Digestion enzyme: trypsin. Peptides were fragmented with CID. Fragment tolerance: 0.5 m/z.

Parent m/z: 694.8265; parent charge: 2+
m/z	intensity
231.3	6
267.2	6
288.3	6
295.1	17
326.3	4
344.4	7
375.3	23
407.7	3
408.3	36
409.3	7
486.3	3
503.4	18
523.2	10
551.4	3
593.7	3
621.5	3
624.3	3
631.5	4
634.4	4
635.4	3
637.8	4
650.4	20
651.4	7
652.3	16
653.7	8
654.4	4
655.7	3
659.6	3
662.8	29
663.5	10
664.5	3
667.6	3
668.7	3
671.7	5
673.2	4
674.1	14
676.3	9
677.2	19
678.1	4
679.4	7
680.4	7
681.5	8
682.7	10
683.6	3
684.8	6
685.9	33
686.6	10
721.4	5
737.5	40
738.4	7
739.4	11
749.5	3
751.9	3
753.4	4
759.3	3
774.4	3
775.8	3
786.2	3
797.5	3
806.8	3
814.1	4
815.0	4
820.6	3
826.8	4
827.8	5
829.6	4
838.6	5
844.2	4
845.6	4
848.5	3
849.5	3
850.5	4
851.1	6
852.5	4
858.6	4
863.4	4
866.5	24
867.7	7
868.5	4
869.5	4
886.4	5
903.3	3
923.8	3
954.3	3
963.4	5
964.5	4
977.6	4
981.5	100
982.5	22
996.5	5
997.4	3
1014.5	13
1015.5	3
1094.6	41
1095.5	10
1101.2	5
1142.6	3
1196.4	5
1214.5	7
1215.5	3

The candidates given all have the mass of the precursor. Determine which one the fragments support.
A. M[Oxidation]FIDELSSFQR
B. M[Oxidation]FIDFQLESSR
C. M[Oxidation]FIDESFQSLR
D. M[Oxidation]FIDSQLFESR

Answer C: M[Oxidation]FIDESFQSLR. How many b and y ions does each candidate match? 12 for A, 8 for B, 18 for C and 12 for D.

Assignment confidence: near certain, 99%
Ions assigned:
y8	981.5
y9	1094.6
y6	737.5
b3	408.3
precursor-H2O++	685.9
y7	866.5
y3	375.3
y8 isotope	982.5
y5	650.4
y4	503.4
b2	295.1
b5	652.3
b8	1014.5
b6	739.4
b4	523.2
y9 isotope	1095.5
b3 isotope	409.3
y7 isotope	867.7
y5 isotope	651.4
y6 isotope	738.4
b10	1214.5
y2	288.3
a2	267.2
b6-H2O	721.4
b7	886.4
b8-H2O	996.5
y4-NH3	486.3
y7-NH3	849.5
y7-H2O	848.5
b10 isotope	1215.5
b8 isotope	1015.5